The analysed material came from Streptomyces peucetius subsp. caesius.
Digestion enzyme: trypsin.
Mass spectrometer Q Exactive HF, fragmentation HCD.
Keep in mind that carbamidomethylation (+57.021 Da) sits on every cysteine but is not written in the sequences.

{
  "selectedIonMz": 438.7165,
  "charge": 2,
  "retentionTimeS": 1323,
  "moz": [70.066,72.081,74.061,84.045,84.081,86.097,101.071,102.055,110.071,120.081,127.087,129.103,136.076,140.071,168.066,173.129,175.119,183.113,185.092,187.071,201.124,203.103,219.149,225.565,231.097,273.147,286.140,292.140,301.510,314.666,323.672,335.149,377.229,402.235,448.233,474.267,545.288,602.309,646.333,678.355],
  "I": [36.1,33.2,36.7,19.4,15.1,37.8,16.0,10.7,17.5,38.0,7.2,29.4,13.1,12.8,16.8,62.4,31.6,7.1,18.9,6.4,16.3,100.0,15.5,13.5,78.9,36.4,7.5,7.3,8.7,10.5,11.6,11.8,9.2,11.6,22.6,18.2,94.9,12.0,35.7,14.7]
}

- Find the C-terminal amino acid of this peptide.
  Arginine, written R.

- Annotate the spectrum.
  175.119: y1, 335.149: y2, 448.233: y3, 545.288: y4, 273.147: y4^2, 646.333: y5, 323.672: y5^2, 231.097: b2, 314.666: y5-H2O^2, 74.061: a1, 203.103: a2, 70.066: P immonium, 84.045: E-H2O immonium, 86.097: L/I immonium, 102.055: E immonium

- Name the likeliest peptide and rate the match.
  TETPLCR (99%)

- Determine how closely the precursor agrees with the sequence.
  We calculate m/z 438.7158, so the error is +1.5 ppm.